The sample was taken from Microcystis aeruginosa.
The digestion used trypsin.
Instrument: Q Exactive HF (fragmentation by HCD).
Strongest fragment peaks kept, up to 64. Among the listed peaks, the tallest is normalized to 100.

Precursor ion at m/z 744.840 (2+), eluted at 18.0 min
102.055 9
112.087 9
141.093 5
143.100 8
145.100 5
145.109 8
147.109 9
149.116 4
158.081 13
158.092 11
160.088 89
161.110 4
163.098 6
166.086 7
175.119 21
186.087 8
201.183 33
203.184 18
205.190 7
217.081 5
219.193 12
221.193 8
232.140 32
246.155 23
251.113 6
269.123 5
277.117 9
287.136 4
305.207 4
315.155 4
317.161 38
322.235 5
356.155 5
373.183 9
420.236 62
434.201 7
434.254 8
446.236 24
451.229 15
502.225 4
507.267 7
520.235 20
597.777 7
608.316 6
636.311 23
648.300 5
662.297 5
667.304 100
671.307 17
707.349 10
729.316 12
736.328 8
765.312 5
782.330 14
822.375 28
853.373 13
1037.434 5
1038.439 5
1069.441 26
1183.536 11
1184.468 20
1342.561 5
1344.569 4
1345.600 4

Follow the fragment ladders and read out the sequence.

The uncharged mass of the precursor at m/z 744.840 (2+) is 1487.665 Da.

y series from the C-terminal end, starting value H2O + H+ (19.018):
y1 166.086: +147.068 = F
y3 451.229: +285.143 = a gap that could be E + R, or V + W
y5 667.304: +216.075 = a gap that could be D + T, or E + S
y6 782.330: +115.026 = a mass that would fit D
y7 853.373: +71.043 = A
y9 1069.441: +216.068 = a gap that could be D + T, or E + S
Last y ion to whole peptide (MH+): 419.23 = D with the terminal +304.21

b series from the N-terminal end, starting value H+ (1.007):
b1 420.236: +419.229 = D with the terminal +304.21
b2 507.267: +87.031 = S
b3 636.311: +129.044 = E
b4 707.349: +71.038 = A
b5 822.375: +115.026 = a mass that would fit D
b7 1038.439: +216.064 = a gap that could be D + T, or E + S
MH+ less water exceeds the last b ion by 432.22, corresponding to a gap, not read here

These singly charged ions give only part of the sequence: (itraq8)-DSEA{115.026}{216.064}{285.143}F.

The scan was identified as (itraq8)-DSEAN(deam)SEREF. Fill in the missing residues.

115.026 Da is N(deam), whose residues add up to 115.027.
216.064 Da is SE, whose residues add up to 216.075.
285.143 Da is RE, whose residues add up to 285.144.
Calculated mass 1487.668 Da; observed 1487.665 Da.

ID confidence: 0.99
Fragment assignments: [(166.09, "y1 +F"), (451.23, "y3 +RE"), (667.30, "y5 +SE"), (782.33, "y6 +N(deam)"), (853.37, "y7 +A"), (1069.44, "y9 +SE"), (420.24, "b1 +(itraq8)-D"), (507.27, "b2 +S"), (636.31, "b3 +E"), (707.35, "b4 +A"), (822.38, "b5 +N(deam)"), (1038.44, "b7 +SE"), (597.78, "b8(2+) +R"), (662.30, "b9(2+) +E"), (277.12, "y2-H2O"), (434.20, "y3-NH3"), (765.31, "y6-NH3"), (608.32, "a3"), (736.33, "precursor-NH3(2+)"), (373.18, "int. SER"), (502.23, "int. SERE"), (102.06, "imm(E)"), (112.09, "imm(R-NH3)")]